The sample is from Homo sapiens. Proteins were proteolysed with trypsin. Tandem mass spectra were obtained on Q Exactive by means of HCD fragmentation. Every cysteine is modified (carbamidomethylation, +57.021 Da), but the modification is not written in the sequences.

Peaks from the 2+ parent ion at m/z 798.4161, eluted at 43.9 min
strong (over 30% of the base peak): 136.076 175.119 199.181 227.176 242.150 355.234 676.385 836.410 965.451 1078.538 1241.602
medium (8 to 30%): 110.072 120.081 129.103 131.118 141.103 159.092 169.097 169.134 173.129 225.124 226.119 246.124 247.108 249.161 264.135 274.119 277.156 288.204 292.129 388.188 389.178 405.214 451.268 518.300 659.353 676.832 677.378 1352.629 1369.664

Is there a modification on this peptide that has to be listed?
No, nothing to report.

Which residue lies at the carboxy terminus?
R = arginine.

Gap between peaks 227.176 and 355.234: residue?
The distance between the peaks is 128.058, which fits the residue mass of glutamine (Q), 128.059.

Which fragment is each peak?
y_7	965.451
y_9	1241.602
y_6	836.410
a_2	199.181
y_5	676.385
y_8	1078.538
Y immonium	136.076
internal LQ	242.150
y_1	175.119
b_3	355.234
b_2	227.176
internal LQY	405.214
internal QY-CO	264.135
y_10	1369.664
internal PQ	226.119
y_10-NH3	1352.629
internal QY	292.129
y_3	451.268
internal YL-CO	249.161
internal YL	277.156
b_4	518.300
y_5-NH3	659.353
y_2	288.204

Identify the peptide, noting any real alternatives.
ILQYLECPQYLR
How sure: secure

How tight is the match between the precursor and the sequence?
m/z calculated: 798.4162. Resulting error: -0.1 ppm.

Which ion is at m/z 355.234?
At m/z 355.234 the ion is b_3, which denotes the first 3 residues (ILQ), charge 1+.